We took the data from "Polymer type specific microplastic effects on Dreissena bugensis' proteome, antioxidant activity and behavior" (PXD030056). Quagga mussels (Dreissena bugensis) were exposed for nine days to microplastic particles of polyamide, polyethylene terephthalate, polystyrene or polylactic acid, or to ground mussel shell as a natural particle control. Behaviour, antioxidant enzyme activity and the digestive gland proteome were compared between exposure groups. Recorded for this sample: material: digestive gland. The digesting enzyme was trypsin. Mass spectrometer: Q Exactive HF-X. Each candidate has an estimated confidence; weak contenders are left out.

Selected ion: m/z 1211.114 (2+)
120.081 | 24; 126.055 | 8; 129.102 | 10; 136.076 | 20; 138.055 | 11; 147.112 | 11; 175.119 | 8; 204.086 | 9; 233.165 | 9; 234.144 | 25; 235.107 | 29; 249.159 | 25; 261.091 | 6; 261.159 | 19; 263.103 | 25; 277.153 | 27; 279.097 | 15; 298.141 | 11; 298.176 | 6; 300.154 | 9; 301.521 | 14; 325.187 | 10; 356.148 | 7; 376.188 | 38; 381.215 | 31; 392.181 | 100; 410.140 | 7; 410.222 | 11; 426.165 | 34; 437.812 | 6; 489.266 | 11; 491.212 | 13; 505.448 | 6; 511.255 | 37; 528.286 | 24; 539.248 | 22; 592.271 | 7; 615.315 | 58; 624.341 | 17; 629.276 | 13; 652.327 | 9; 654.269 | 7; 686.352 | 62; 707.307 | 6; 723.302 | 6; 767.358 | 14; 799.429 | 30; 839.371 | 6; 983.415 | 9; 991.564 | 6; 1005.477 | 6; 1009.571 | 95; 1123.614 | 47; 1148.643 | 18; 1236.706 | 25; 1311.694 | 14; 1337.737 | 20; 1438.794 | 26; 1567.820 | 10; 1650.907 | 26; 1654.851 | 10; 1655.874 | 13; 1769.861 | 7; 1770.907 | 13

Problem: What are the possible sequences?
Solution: LYDFLDSETTLNPLLASFFSK 0.99

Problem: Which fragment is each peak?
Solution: 120.081 Imm-F | 129.102 y1-H2O+ | 136.076 Imm-Y | 147.112 y1+ | 233.165 int. FL-CO | 234.144 y2+ | 235.107 int. SF | 249.159 a2+ | 261.159 int. FL | 263.103 int. DF | 277.153 b2+ | 279.097 int. YD | 325.187 int. LNP | 376.188 int. DFL | 381.215 y3+ | 392.181 b3+ | 426.165 int. YDF | 491.212 int. DFLD | 511.255 y4-NH3+ | 528.286 y4+ | 539.248 b4+ | 615.315 y5+ | 624.341 a5+ | 652.327 b5+ | 686.352 y6+ | 767.358 b6+ | 799.429 y7+ | 991.564 y9-H2O+ | 1009.571 y9+ | 1123.614 y10+ | 1236.706 y11+ | 1337.737 y12+ | 1438.794 y13+ | 1567.820 y14+ | 1654.851 y15+ | 1769.861 y16+

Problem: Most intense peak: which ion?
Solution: The ion b3+ accounts for m/z 392.181: the first 3 residues (LYD), charge 1+.